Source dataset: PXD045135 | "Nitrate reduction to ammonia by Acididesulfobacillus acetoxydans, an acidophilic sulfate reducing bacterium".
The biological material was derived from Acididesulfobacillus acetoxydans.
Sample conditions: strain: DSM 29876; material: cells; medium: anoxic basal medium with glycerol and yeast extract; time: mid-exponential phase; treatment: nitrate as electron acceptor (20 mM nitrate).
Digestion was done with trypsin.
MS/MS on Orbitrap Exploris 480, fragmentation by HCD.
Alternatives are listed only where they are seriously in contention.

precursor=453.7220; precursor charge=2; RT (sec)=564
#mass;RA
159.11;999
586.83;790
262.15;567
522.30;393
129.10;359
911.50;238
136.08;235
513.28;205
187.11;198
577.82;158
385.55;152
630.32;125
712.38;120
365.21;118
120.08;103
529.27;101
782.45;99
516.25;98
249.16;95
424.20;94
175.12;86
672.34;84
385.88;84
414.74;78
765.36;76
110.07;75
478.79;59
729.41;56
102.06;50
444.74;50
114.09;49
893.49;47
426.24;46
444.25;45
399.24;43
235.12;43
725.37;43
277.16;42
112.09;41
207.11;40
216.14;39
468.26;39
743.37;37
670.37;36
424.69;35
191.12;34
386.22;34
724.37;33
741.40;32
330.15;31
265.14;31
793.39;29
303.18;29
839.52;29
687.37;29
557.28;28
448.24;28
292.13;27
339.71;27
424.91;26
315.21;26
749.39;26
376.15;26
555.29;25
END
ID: YAGVPEDR
Confidence in the match: fairly confident
PTMs: none; Molecular formula: C39H59N11O14; Theoretical neutral mass: 905.4243 Da; Error: +5.7 ppm; Protein match: Lipid II isoglutaminyl synthase (glutamine-hydrolyzing) subunit MurT (murT, A0A8S0VWB9); Species: Acididesulfobacillus acetoxydans; Order not fixed by the main ion series: P5-D7
Identified fragments: immonium E 102.06; immonium R-NH3 112.09; immonium Y 136.08; y1 175.12; a2 207.11; b3 292.13; y4 516.25; y6 672.34; y7 743.37